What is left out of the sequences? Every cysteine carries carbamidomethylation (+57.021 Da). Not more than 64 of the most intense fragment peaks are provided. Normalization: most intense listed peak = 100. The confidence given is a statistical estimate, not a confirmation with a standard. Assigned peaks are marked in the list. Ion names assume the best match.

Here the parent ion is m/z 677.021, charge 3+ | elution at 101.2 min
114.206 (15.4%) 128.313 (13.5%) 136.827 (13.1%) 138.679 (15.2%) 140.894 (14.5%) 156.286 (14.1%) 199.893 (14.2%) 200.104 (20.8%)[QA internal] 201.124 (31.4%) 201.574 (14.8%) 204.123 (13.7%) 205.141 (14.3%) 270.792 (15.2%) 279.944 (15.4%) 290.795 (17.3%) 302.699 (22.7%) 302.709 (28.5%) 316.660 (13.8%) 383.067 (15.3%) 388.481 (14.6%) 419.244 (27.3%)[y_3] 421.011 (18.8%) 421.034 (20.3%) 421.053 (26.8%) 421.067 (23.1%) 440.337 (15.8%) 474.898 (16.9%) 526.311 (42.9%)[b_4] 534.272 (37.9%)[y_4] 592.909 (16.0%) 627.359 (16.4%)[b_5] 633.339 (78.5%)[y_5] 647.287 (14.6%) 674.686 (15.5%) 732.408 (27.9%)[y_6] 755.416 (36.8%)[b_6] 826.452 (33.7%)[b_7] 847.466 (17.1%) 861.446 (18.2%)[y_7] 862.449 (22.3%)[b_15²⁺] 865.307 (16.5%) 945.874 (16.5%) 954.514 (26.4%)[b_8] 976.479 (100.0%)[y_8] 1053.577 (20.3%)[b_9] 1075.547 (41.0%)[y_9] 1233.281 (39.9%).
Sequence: RLQQTQAQVDEVVDIMR
ID confidence: 0.99
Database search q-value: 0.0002

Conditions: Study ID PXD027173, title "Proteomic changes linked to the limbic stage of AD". The sample was obtained from Homo sapiens. Recorded for this sample: material: brain tissue, CA1 field of hippocampus; clinical group: Alzheimer's disease (Braak stage III-IV); extract: Fe(III)-IMAC phosphopeptide enrichment. The enzyme used for digestion was trypsin. The spectra come from Q Exactive HF, and fragmentation was by HCD.